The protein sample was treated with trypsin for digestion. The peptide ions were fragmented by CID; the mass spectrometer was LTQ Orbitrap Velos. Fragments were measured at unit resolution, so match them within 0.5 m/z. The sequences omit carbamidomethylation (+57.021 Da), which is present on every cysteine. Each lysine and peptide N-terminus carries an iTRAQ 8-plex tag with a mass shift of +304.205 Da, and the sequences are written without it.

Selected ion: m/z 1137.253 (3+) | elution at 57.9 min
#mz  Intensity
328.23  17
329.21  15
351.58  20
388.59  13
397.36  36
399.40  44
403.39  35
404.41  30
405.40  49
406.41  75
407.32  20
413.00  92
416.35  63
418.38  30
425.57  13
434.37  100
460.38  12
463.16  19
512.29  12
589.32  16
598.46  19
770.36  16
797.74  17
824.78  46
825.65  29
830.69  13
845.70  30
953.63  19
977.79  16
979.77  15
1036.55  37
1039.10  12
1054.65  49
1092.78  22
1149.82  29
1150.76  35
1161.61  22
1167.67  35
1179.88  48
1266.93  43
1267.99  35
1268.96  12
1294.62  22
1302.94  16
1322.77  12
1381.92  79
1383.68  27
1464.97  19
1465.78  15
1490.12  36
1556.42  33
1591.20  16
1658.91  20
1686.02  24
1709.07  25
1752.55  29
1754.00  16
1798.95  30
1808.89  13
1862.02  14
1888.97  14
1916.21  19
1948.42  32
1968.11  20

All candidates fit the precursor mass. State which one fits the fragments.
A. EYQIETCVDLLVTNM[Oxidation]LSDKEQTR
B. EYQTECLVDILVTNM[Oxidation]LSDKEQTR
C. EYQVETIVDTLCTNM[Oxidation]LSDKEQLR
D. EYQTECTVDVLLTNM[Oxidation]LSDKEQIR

The answer is C. Matched b and y ions per candidate: 4 for A, 4 for B, 11 for C and 5 for D.

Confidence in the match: 99%
Ion assignments:
434.37,b1
413.00,b4(2+)
1381.92,b9
406.41,a1
416.35,y3
1054.65,b6
1179.88,y7
824.78,b4
399.40,y3-NH3
1266.93,b8
1267.99,b8+i
1167.67,b7
1150.76,b17-H2O(2+) or b7-NH3
1149.82,b7-H2O
825.65,b4+i
1092.78,y6
953.63,b5
1464.97,b10-H2O
977.79,y5
1465.78,b10-H2O+i